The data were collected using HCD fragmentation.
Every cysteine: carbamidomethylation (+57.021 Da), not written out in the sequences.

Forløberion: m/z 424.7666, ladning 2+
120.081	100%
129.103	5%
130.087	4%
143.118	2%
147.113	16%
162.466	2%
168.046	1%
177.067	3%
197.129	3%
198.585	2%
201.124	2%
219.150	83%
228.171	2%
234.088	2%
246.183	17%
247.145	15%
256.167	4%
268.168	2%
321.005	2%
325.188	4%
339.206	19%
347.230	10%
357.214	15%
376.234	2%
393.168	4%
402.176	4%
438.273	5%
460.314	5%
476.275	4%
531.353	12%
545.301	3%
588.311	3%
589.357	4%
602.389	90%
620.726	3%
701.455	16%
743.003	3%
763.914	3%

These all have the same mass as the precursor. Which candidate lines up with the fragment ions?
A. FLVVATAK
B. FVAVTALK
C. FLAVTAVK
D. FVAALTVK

Answer: D (FVAALTVK). Matched b and y ions by option: 2 for A, 5 for B, 3 for C and 8 for D.

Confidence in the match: 99%
What each peak is: {"120.081": "Imm-F", "602.389": "y6", "219.150": "a2", "246.183": "y2", "147.113": "y1", "701.455": "y7", "357.214": "internal-AALT", "247.145": "b2", "531.353": "y5", "347.230": "y3", "129.103": "y1-18", "460.314": "y4", "256.167": "internal-AAL", "130.087": "y1-17", "228.171": "y2-18", "201.124": "internal-TV"}